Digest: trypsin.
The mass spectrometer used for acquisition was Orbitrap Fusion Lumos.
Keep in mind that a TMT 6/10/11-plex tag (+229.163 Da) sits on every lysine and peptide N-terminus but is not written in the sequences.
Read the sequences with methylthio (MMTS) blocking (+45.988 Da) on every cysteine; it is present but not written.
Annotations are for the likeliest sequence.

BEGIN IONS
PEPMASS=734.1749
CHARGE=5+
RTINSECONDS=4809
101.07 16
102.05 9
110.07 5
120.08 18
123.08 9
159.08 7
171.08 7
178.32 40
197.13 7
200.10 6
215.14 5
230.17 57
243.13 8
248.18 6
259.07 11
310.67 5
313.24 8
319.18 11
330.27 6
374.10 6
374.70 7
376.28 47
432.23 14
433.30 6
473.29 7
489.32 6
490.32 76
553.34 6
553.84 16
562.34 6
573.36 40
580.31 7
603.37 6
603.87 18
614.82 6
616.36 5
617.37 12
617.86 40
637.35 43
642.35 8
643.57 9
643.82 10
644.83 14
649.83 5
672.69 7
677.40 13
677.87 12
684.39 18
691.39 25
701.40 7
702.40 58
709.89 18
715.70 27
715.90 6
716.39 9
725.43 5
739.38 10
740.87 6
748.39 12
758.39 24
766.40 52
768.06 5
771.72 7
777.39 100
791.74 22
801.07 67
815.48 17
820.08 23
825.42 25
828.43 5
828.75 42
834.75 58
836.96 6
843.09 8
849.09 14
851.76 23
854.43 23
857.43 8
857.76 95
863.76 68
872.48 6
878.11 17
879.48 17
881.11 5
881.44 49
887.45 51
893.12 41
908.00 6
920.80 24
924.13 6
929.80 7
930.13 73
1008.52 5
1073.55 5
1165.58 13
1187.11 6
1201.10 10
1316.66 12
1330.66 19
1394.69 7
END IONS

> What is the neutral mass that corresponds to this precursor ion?
3665.838 Da; that is (m/z − 1.00728) times 5.

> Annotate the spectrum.
101.07 is Imm-Q | 102.05 is Imm-E | 159.08 is int SA | 200.10 is int AQ | 215.14 is int EL-CO | 230.17 is tag ion | 243.13 is int EL | 310.67 is y3-NH3 2+ | 319.18 is y3 2+ | 374.70 is y4-H2O 2+ | 376.28 is y1 | 432.23 is b2 | 473.29 is y2-NH3 | 490.32 is y2 | 573.36 is y3-CH4SO | 580.31 is b8 2+ | 637.35 is y3 | 644.83 is b9 2+ | 672.69 is b15 3+ | 702.40 is y4-CH4SO | 715.70 is b16 3+ | 739.38 is b17 3+ | 748.39 is y4-H2O | 758.39 is b18 3+ | 766.40 is y4 | 777.39 is b19 3+ | 801.07 is b20 3+ | 815.48 is y5-CH4SO | 834.75 is b21 3+ | 863.76 is b22 3+ | 879.48 is y5 | 930.13 is b24 3+ | 1008.52 is b15 2+ | 1165.58 is b19 2+ | 1201.10 is b20 2+ | 1330.66 is b23 2+

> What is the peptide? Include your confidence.
SDLSRELEEISERLEEAGGATSAQIEM(+15.99)NK - high, 99%

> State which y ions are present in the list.
y1, y2, y3, y4 and y5.

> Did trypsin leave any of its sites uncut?
2 skipped, after R5 and R13.

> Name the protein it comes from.
Myosin-2 (Myh2, G3UW82), residues 1144 to 1172; it is shared, with other genes numbering 2.